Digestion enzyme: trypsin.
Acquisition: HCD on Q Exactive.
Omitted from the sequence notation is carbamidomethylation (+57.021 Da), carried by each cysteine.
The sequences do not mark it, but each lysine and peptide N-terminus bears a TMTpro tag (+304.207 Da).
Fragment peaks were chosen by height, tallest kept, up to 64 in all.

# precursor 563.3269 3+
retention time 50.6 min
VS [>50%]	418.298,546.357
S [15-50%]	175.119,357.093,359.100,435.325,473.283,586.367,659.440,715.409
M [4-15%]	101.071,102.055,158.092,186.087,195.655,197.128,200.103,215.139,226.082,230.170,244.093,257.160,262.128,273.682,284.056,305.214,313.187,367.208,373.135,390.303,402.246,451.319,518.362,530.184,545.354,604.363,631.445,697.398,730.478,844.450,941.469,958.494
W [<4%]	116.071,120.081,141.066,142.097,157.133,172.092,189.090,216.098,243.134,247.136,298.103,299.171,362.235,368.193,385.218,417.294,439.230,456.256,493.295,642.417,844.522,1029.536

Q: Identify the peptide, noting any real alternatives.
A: {"LQLANEEIAQVR": "very high, 99%"}

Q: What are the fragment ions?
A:
546.357,b2
418.298,b1
473.283,y4
586.367,y5
659.440,b3
175.119,y1
715.409,y6
958.494,y8
305.214,whole tag
101.071,imm(Q)
730.478,b4
390.303,a1
102.055,imm(E)
844.450,y7
402.246,y3
200.103,internal-AQ
244.093,internal-NE
631.445,a3
158.092,y1-NH3
518.362,a2
257.160,y2-NH3
373.135,internal-NEE
941.469,y8-NH3
186.087,internal-AN
226.082,internal-NE-H2O
313.187,internal-QLA
697.398,y6-H2O
215.139,internal-EI-CO
299.171,internal-LAN
216.098,internal-NE-CO
385.218,y3-NH3
456.256,y4-NH3
1029.536,y9
243.134,internal-EI
844.522,b5
642.417,b3-NH3